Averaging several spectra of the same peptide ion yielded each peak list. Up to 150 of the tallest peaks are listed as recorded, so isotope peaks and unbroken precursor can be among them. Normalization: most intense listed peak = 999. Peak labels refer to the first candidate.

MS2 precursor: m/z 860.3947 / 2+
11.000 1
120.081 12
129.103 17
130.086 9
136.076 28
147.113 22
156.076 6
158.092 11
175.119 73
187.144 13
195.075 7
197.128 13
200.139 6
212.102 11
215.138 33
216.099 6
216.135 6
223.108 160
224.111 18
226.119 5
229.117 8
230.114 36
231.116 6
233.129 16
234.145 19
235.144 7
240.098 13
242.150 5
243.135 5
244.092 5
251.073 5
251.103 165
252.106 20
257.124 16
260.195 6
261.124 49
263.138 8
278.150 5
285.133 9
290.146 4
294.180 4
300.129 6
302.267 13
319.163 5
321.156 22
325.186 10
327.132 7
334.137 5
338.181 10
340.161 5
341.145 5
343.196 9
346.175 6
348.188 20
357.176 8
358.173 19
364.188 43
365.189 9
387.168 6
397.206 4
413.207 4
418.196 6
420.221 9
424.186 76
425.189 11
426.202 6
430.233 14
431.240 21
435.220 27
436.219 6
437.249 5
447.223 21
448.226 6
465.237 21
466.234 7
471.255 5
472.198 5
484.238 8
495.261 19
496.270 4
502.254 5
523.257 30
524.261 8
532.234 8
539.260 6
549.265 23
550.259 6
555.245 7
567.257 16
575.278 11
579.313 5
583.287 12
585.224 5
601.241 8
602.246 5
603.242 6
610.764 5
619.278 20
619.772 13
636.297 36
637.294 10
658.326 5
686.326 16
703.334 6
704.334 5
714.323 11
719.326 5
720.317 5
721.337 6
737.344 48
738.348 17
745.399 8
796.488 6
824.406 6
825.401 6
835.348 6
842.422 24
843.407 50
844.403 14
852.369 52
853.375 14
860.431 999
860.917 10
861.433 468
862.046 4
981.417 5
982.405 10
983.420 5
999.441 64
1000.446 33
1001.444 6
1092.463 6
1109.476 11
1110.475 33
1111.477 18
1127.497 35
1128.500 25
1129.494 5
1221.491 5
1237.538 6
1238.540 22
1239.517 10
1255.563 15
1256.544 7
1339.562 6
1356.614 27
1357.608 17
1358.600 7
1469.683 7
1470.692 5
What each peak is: [(147.113, "y_1"), (234.145, "y_2"), (348.188, "y_3"), (435.220, "y_4"), (549.265, "y_5"), (636.297, "y_6"), (737.344, "y_7"), (852.369, "y_8"), (999.441, "y_9"), (1127.497, "y_10"), (1255.563, "y_11"), (1356.614, "y_12"), (1469.683, "y_13"), (251.103, "b_2"), (364.188, "b_3"), (465.237, "b_4"), (129.103, "y_1-H2O"), (130.086, "y_1-NH3"), (216.135, "y_2-H2O"), (418.196, "y_4-NH3"), (532.234, "y_5-NH3"), (719.326, "y_7-H2O"), (720.317, "y_7-NH3"), (835.348, "y_8-NH3"), (982.405, "y_9-NH3"), (1110.475, "y_10-NH3"), (555.245, "y_10-H2O(2+)"), (1237.538, "y_11-H2O"), (1238.540, "y_11-NH3"), (346.175, "b_3-H2O"), (447.223, "b_4-H2O"), (575.278, "b_5-H2O"), (223.108, "a_2"), (187.144, "LT-CO internal"), (197.128, "LT-H2O internal"), (212.102, "TQ-H2O internal"), (215.138, "LT internal"), (230.114, "TQ internal"), (257.124, "QQ internal"), (325.186, "LTQ-H2O internal"), (340.161, "TQQ-H2O internal"), (343.196, "LTQ internal"), (358.173, "TQQ internal"), (471.255, "LTQQ internal"), (120.081, "imm. F"), (136.076, "imm. Y"), (224.111, "a_2 13C"), (231.116, "TQ internal 13C"), (252.106, "b_2 13C"), (365.189, "b_3 13C"), (436.219, "y_4 13C"), (448.226, "b_4-H2O 13C"), (466.234, "b_4 13C"), (550.259, "y_5 13C"), (637.294, "y_6 13C"), (738.348, "y_7 13C"), (853.375, "y_8 13C"), (983.420, "y_9-NH3 13C"), (1000.446, "y_9 13C"), (1001.444, "y_9 13C2"), (1111.477, "y_10-NH3 13C"), (1128.500, "y_10 13C"), (1129.494, "y_10 13C2"), (1357.608, "y_12 13C"), (1358.600, "y_12 13C2"), (1470.692, "y_13 13C")]
Peptide matches: {"SYLTQQFDTSNSNSK": "confident"}
PTMs: none
Monoisotopic mass: 1718.7748 Da
Share of listed intensity explained: 37%
Residues the ladder does not order: S1-Y2

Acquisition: Origin (species): Escherichia coli. Peptides were fragmented with HCD.